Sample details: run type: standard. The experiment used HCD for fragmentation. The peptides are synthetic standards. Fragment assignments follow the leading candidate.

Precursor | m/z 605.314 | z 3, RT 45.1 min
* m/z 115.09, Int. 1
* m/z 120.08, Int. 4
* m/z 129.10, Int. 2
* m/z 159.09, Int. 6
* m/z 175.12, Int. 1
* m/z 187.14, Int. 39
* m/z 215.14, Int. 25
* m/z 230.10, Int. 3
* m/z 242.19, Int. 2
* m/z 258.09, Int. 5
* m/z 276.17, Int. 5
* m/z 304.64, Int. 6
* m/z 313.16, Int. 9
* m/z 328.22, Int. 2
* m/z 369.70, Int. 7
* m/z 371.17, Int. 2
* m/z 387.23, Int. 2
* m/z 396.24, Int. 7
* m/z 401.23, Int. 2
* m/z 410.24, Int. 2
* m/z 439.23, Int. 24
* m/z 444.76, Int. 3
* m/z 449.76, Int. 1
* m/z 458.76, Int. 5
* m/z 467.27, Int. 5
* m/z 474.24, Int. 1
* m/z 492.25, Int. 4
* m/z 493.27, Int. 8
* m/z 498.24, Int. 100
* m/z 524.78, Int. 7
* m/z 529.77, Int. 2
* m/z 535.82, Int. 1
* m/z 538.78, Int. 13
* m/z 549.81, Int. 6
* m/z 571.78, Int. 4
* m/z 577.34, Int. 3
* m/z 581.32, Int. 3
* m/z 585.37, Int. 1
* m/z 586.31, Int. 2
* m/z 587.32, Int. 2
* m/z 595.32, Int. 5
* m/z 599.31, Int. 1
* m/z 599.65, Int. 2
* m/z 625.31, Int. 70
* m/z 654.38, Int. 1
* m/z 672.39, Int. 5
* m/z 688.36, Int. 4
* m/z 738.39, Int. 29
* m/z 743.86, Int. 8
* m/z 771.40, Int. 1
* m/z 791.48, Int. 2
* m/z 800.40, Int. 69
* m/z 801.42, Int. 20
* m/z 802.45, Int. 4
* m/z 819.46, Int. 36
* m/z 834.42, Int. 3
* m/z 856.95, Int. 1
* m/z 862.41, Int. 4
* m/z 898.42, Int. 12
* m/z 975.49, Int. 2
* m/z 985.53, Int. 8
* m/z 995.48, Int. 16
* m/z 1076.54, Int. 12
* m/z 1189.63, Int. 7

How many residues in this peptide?
Residue count: 14.

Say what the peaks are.
y1 +R = 175.12, y2 +T = 276.17, y3 +Y = 439.23, y4 +W = 625.31, y4^2 = 313.16, y5 +I = 738.39, y5^2 = 369.70, y6 +C(cam) = 898.42, y7 +P = 995.48, y7^2 = 498.24, y8^2 +F = 571.78, y11^2 +KES = 743.86, y12^2 +L = 800.40, y13^2 +I = 856.95, b2 +TI = 215.14, b3 +L = 328.22, b6 +KES = 672.39, b7 +F = 819.46, b7^2 = 410.24, b8^2 +P = 458.76, b9 +C(cam) = 1076.54, b9^2 = 538.78, b10 +I = 1189.63, b10^2 = 595.32, b11^2 +W = 688.36, y4-NH3^2 = 304.64, b6-H2O = 654.38, b7-H2O^2 = 401.23, b8-H2O^2 = 449.76, b9-H2O^2 = 529.77, b10-H2O^2 = 586.31, a2 = 187.14, prec-H2O^3 = 599.31, prec-NH3^3 = 599.65, int. PC(cam)-CO = 230.10, int. LK = 242.19, int. PC(cam) = 258.09, int. PC(cam)I = 371.17, int. KESF = 492.25, imm. F = 120.08, imm. W = 159.09

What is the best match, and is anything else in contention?
#1 TILKESFPC(cam)IWYTR	99%

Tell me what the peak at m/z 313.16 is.
The identity of the m/z 313.16 peak is y4^2: the last 4 residues (WYTR), charge 2+.